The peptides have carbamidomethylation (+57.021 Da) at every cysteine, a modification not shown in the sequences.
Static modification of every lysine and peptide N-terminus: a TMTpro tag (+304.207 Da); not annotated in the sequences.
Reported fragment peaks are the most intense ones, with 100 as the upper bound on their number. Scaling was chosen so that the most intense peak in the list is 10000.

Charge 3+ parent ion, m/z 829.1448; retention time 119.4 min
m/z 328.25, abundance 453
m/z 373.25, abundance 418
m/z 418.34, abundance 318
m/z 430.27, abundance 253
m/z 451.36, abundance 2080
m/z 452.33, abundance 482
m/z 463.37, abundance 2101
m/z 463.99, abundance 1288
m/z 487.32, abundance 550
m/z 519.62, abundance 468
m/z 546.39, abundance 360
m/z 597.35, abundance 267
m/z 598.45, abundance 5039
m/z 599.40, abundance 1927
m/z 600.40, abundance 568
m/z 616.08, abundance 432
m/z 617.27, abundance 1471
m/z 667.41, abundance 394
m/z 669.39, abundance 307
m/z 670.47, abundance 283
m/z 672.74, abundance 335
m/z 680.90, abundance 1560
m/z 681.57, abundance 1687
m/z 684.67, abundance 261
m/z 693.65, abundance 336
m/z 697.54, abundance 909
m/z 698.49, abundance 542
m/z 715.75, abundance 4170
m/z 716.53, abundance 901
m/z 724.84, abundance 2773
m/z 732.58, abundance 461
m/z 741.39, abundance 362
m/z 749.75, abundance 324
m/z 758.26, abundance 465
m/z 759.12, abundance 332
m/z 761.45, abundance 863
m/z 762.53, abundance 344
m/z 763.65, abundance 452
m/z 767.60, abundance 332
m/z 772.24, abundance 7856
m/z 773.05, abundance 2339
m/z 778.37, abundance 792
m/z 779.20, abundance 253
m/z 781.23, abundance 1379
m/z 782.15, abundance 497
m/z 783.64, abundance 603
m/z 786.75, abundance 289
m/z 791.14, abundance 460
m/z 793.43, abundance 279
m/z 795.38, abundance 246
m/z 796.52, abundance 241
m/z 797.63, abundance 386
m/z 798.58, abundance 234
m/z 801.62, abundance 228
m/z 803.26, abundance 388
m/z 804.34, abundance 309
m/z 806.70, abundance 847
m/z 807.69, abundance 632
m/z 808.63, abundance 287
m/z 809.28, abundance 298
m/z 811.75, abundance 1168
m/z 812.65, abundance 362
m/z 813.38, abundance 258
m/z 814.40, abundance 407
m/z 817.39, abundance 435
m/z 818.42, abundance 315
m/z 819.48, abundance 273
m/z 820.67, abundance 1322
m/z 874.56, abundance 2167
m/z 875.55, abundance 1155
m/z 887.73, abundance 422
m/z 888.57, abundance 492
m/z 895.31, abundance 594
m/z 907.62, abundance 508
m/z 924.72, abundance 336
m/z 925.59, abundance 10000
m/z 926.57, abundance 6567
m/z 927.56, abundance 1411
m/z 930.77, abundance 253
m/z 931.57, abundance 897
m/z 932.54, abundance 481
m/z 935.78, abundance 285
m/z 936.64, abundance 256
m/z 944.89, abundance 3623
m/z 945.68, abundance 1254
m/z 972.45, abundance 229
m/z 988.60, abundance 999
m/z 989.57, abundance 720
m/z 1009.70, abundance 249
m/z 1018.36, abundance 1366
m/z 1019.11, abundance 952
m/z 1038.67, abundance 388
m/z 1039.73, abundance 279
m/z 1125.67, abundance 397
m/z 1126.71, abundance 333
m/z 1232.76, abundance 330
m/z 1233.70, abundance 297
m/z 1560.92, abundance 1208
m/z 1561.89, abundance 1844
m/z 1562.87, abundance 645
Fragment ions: 451.36 y1; 598.45 y2; 697.54 y3; 925.59 y5; 463.37 y5++; 1038.67 y6; 1125.67 y7; 806.70 y12++; 418.34 b1; 546.39 b2; 761.45 b4; 874.56 b5; 931.57 b6; 988.60 b7; 1232.76 b9; 617.27 b9++; 680.90 b10++; 724.84 b11++; 1560.92 b12; 781.23 b12++; 944.89 b15++; 1018.36 b16++; 907.62 y5-H2O; 715.75 b11-H2O++; 772.24 b12-H2O++; 820.67 b13-H2O++; 452.33 y1 13C; 599.40 y2 13C; 698.49 y3 13C; 762.53 b4 13C; 875.55 b5 13C; 926.57 y5 13C; 932.54 b6 13C; 989.57 b7 13C; 1039.73 y6 13C; 1126.71 y7 13C; 1233.70 b9 13C
Rank 1: IQSQIGGPFQSLPMVFK (high)
Elemental formula: C103[13C]14H187N23[15N]4O29S; Calculated mass: 2484.4060 Da; Backbone bonds with an ion: 13 of 16; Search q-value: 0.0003; Neutral mass: 2484.413 Da; Order not fixed by the main ion series: S3-Q4, P8-F9, P13-M14

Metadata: Species sampled: Rattus norvegicus. Study of how the GLP-1 receptor agonist liraglutide changes the proteome and phosphoproteome of the rat neurointermediate lobe of the pituitary. Male and female rats received liraglutide or saline vehicle, either once (4 h) or daily for 14 days. Samples were TMT-labelled, pooled and fractionated. Sample details: material: neurointermediate lobe of pituitary; strain: Sprague Dawley; fraction: 12. The digest was prepared with trypsin. The instrument in this experiment was Orbitrap Fusion Lumos; ions were fragmented by CID. Low-resolution MS/MS; allow 0.5 m/z on fragment masses.